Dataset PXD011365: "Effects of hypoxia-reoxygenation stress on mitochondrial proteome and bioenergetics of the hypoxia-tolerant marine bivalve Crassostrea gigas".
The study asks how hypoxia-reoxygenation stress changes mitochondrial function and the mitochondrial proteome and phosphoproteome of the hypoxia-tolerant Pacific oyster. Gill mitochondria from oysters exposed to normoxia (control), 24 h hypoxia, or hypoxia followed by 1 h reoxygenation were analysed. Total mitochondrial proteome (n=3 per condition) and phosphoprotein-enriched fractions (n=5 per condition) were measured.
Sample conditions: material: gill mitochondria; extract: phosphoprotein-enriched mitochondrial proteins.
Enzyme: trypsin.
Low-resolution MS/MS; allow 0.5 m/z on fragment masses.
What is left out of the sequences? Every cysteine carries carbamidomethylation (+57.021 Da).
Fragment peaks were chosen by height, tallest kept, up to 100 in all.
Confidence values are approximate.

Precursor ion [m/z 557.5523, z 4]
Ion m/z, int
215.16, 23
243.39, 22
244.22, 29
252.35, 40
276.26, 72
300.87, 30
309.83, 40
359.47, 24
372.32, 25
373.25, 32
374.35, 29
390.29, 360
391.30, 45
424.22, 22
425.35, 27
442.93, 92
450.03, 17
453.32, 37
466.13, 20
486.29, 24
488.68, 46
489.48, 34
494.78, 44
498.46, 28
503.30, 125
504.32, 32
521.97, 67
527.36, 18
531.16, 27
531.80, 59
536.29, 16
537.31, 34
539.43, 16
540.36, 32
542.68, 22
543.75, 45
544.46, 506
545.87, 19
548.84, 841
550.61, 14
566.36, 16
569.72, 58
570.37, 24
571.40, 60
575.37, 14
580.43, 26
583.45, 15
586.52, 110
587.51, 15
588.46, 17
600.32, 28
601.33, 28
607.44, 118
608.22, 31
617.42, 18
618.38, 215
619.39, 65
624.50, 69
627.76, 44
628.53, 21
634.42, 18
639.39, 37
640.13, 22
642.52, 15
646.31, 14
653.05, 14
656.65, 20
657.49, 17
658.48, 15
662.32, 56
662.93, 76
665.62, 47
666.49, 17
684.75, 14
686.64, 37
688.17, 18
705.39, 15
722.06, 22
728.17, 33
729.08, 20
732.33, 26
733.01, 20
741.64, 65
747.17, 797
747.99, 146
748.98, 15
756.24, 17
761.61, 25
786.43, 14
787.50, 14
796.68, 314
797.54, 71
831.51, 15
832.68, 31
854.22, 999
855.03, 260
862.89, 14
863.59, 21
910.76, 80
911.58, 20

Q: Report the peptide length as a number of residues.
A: Number of residues: 18.

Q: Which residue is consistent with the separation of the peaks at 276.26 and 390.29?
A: The peaks are 114.03 apart, matching asparagine (N) with residue mass 114.04.

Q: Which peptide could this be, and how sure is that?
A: ELDLLYRPHPLYVDLNTR
ID confidence: almost certain

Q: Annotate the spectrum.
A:
276.26,y2 +TR
390.29,y3 +N
503.30,y4 +L
618.38,y5 +D
662.93,y11²⁺
548.84,y13³⁺ +YR
586.52,y14³⁺ +L
373.25,y3-NH3
486.29,y4-NH3
600.32,y5-H2O
453.32,b4-H2O
747.17,b12-H2O²⁺
796.68,b13-H2O²⁺
854.22,b14-H2O²⁺
910.76,b15-H2O²⁺
215.16,a2
391.30,y3 isotope
504.32,y4 isotope
619.39,y5 isotope